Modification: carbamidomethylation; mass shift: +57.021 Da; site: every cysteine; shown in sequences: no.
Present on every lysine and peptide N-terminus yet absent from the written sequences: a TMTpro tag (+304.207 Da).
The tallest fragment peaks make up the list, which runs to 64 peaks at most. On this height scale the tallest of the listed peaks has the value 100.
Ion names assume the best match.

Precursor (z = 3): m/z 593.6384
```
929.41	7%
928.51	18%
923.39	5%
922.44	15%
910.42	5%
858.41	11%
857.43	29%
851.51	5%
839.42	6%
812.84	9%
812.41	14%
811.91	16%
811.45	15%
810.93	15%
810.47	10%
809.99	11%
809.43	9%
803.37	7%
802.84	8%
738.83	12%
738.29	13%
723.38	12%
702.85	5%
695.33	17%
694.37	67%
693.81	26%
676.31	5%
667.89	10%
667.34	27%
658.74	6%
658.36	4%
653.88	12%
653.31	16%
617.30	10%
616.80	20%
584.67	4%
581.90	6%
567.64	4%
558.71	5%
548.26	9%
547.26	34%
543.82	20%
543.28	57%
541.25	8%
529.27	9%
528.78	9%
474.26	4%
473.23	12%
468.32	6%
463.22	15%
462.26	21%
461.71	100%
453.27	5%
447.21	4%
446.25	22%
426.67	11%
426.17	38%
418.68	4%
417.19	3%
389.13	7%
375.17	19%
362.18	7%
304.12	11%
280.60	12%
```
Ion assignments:
| m/z | ion |
|---|---|
| 304.12 | y2 +ER |
| 375.17 | y3 +A |
| 446.25 | y4 +A |
| 547.26 | y5 +T |
| 694.37 | y6 +F |
| 857.43 | y7 +Y |
| 928.51 | y8 +A |
| 528.78 | y9++ +Q |
| 362.18 | b1 +G |
| 723.38 | b4 +TPY |
| 851.51 | b5 +Q |
| 426.17 | b5++ |
| 922.44 | b6 +A |
| 461.71 | b6++ |
| 543.28 | b7++ +Y |
| 616.80 | b8++ +F |
| 667.34 | b9++ +T |
| 702.85 | b10++ +A |
| 738.29 | b11++ +A |
| 802.84 | b12++ +E |
| 676.31 | y6-H2O |
| 839.42 | y7-H2O |
| 910.42 | y8-H2O |
| 658.36 | b9-H2O++ |
| 693.81 | b10-H2O++ |
| 447.21 | y4 isotope |
| 548.26 | y5 isotope |
| 695.33 | y6 isotope |
| 858.41 | y7 isotope |
| 923.39 | b6 isotope |
| 929.41 | y8 isotope |
Leading candidate: GTPYQAYFTAAER
Est. probability: 99%
Modifications: only the fixed ones
Elemental formula: C75[13C]7H120N18[15N]2O24
Monoisotopic mass: 1777.8960 Da
Mass error: -1.5 ppm
Explained intensity: 65%
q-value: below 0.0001
Protein: FAD-dependent oxidoreductase (KY5_5986c, A0A291QHP9)
Protein positions: 377-389
Organism: Streptomyces formicae
Neutral mass: 1777.893 Da
Residues whose order the peaks leave open: T2-Y4

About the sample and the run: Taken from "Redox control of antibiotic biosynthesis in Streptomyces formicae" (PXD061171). Sampled organism(s): Streptomyces formicae. enzyme=trypsin. Measured on Orbitrap Eclipse (CID). MS2 resolution: low (0.5 m/z tolerance).